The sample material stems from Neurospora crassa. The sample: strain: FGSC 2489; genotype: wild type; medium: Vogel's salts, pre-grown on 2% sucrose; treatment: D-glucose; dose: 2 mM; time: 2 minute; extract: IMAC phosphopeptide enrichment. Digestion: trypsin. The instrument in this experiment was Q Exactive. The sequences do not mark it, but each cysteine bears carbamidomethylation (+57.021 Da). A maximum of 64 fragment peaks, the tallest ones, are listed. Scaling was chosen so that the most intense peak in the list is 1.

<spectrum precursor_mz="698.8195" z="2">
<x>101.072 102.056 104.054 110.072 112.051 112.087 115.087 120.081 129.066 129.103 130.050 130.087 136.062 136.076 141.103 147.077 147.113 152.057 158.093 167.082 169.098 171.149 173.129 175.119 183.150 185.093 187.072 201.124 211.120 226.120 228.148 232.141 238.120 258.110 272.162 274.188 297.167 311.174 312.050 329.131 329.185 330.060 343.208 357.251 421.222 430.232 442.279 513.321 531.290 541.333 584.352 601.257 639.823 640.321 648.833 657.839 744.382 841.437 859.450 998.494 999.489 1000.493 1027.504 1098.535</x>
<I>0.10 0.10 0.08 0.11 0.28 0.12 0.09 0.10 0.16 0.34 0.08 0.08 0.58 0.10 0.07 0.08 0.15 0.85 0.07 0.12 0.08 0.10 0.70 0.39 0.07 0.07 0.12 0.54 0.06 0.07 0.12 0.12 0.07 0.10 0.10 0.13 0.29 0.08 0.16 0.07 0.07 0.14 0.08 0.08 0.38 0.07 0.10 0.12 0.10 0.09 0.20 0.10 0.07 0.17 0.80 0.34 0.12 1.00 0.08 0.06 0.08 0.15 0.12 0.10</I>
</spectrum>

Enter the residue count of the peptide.
It has 13 residues.

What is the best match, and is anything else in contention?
{"SLAGEPCAAVS[Phospho]VR": "99%"}

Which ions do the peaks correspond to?
175.119 [y1]; 274.188 [y2]; 201.124 [b2]; 272.162 [b3]; 329.185 [b4]; 158.093 [y1-NH3]; 343.208 [y3-H3PO4]; 442.279 [y4-H3PO4]; 513.321 [y5-H3PO4]; 584.352 [y6-H3PO4]; 744.382 [y7-H3PO4]; 841.437 [y8-H3PO4]; 421.222 [y8-H3PO4++]; 1027.504 [y10-H3PO4]; 1098.535 [y11-H3PO4]; 311.174 [b4-H2O]; 173.129 [a2]; 258.110 [internal AGE]; 329.131 [internal PCA]; 102.056 [immonium E]; 112.087 [immonium R-NH3]

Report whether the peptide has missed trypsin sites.
The peptide contains none.

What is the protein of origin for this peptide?
Dihydroneopterin aldolase/epimerase domain-containing protein (NCU02798, Q7SEL4), residues 13 to 25.